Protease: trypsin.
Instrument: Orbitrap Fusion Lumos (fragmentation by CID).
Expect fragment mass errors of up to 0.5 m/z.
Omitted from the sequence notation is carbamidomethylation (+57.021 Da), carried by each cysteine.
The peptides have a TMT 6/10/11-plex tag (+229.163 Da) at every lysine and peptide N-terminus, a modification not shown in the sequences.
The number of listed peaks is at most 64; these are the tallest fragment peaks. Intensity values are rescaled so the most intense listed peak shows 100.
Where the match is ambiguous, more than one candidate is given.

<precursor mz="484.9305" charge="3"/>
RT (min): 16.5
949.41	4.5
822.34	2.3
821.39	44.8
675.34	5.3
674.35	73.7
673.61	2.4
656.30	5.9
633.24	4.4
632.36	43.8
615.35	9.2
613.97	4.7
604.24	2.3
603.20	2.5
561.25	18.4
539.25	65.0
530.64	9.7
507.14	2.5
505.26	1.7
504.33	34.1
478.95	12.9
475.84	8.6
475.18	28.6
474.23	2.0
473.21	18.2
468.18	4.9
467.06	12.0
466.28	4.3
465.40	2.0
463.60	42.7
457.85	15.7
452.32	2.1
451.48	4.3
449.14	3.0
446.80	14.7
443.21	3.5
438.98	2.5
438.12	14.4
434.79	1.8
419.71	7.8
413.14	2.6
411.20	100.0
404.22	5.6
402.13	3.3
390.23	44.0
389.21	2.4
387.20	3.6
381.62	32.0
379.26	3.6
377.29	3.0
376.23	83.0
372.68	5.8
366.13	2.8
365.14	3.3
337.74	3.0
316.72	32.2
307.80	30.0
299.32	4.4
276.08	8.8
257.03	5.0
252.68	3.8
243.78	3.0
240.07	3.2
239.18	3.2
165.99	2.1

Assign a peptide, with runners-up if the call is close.
DSEIM(+15.99)QQK, probability 0.99

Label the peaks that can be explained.
411.20 is b5++ | 376.23 is y1+ | 674.35 is b4+ | 539.25 is b7++ | 821.39 is b5+ | 390.23 is y4++ | 632.36 is y3+ | 504.33 is y2+ | 316.72 is y3++ | 475.18 is b6++ | 561.25 is b3+ | 446.80 is y5++ | 478.95 is precursor-H2O+++ | 615.35 is y3-NH3+ | 656.30 is b4-H2O+ | 404.22 is a2+ | 675.34 is b4+ iso1 | 949.41 is b6+ | 633.24 is y3+ iso1 | 252.68 is y2++ | 377.29 is y1+ iso1 | 337.74 is b4++ | 822.34 is b5+ iso1 | 505.26 is y2+ iso1

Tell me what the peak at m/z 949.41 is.
The m/z 949.41 peak is b6+, meaning the first 6 residues (DSEIMQ), charge 1+.

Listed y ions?
y1, y2, y3, y4 and y5.